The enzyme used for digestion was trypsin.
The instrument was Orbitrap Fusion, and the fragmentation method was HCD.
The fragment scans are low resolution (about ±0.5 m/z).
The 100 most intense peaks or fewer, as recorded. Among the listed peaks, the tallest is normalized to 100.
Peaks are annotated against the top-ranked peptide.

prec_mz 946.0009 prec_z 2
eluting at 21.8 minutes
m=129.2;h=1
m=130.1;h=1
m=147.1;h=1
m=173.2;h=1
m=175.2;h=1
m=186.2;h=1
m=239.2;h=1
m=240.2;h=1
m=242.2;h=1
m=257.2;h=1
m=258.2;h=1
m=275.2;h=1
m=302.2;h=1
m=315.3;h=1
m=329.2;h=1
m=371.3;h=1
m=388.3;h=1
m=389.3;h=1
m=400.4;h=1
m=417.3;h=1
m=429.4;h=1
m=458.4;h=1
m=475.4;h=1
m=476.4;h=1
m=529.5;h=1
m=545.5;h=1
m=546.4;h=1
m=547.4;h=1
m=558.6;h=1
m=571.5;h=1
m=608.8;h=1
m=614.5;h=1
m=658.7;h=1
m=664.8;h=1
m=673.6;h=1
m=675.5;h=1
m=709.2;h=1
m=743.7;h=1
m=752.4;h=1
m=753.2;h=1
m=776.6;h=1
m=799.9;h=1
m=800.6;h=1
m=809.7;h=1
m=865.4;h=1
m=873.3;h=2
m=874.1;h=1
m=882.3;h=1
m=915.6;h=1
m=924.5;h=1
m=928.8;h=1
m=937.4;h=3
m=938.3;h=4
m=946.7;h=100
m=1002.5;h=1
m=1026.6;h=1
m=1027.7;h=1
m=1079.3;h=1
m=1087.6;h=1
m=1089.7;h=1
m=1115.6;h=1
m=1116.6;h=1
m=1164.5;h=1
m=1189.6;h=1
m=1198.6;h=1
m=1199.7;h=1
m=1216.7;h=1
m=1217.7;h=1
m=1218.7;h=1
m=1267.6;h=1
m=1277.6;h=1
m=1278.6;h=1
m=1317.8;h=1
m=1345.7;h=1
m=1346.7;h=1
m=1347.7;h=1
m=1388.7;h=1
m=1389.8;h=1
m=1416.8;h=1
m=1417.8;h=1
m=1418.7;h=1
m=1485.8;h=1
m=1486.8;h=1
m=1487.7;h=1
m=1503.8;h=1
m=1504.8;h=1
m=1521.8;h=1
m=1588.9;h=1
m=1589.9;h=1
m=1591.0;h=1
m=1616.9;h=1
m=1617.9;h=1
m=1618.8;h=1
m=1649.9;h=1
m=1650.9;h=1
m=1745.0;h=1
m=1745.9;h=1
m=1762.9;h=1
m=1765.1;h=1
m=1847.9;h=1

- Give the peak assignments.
  y1-H2O 129.2
y1 147.1
b2-H2O 242.2
y2-H2O 257.2
y2-NH3 258.2
y2 275.2
y3 388.3
b3 389.3
y4-NH3 458.4
y4 475.4
y4 13C 476.4
y5 546.4
y5 13C 547.4
y6 675.5
b12^2 709.2
y7 776.6
b15^2 873.3
b7 915.6
precursor-H2O^2 937.4
b8 1002.5
a9 1087.6
y10 1089.7
b9 1115.6
b9 13C 1116.6
b10-H2O 1198.6
b10 1216.7
b10 13C 1217.7
a11 1317.8
b11 1345.7
b11 13C 1346.7
a12 1388.7
b12 1416.8
b12 13C 1417.8
b13 1503.8
b13 13C 1504.8
b14 1616.9
b14 13C 1617.9
b15 1745.0

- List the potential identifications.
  {"MKERQELSLTEASLQK": "99%"}

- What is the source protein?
  Unconventional myosin-X (Myo10, F8VQB6), residues 902 to 917.

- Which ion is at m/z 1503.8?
  m/z 1503.8 is b13: the first 13 residues (MKERQELSLTEAS), charge 1+.

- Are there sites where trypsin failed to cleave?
  2, located after K2 and R4.

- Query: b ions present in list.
  b3, b7, b8, b9, b10, b11, b12, b13, b14 and b15.